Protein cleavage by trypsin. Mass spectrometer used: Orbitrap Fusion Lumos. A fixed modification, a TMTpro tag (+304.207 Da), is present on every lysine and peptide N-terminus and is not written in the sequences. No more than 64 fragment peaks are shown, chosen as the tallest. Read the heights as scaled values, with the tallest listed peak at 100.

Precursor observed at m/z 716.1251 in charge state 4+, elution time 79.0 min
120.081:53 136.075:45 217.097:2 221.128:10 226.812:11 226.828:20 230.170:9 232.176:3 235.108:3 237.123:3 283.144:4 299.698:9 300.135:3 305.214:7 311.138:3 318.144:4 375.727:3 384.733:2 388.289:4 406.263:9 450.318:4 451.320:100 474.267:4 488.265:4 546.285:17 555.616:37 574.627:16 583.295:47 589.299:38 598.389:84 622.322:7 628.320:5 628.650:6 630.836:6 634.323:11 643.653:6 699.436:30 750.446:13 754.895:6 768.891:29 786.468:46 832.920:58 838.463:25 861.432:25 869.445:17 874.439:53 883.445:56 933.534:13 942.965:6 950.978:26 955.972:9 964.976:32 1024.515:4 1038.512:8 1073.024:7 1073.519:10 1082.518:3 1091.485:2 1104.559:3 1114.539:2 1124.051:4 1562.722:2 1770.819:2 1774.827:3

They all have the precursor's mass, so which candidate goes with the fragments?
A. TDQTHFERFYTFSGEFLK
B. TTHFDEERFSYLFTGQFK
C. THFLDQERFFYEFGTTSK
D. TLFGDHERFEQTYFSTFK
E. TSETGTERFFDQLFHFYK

D

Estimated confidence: 99%
Peak labels: 451.320 y1, 598.389 y2, 299.698 y2(2+), 699.436 y3, 786.468 y4, 933.534 y5, 406.263 b1, 838.463 b5, 488.265 b6(2+), 1104.559 b7, 630.836 b8(2+), 768.891 b10(2+), 832.920 b11(2+), 555.616 b11(3+), 883.445 b12(2+), 589.299 b12(3+), 964.976 b13(2+), 643.653 b13(3+), 1038.512 b14(2+), 384.733 y4-H2O(2+), 622.322 b8-NH3(2+), 874.439 b12-H2O(2+), 955.972 b13-H2O(2+), 1073.024 b15-H2O(2+), 1073.519 b15-NH3(2+), 217.097 int. FS-H2O, 235.108 int. FS, 283.144 int. YF-CO, 311.138 int. YF, 120.081 Imm-F, 136.075 Imm-Y, 305.214 cleaved tag